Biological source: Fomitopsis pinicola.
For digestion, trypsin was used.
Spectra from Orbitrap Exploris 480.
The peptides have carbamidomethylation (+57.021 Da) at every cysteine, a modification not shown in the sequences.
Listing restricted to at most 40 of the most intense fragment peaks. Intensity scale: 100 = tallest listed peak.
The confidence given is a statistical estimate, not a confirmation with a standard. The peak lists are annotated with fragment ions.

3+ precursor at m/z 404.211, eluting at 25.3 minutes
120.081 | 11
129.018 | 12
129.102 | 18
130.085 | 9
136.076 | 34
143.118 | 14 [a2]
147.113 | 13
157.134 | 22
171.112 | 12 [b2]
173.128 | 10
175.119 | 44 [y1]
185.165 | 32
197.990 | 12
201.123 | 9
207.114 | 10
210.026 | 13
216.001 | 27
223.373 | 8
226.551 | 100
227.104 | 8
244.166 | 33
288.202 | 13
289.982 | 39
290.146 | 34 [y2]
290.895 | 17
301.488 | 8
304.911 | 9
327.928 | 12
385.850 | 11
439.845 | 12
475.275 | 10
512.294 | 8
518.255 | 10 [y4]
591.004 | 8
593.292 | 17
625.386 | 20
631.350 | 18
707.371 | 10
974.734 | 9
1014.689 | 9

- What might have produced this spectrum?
    LGGTNHLLDDR, firm

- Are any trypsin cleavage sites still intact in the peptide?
  No.

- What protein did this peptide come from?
  Piwi-domain-containing protein (DAEQUDRAFT_697081, A0A165MCT1, Daedalea quercina), residues 681 to 691; the same sequence is also encoded elsewhere (other genes: 1).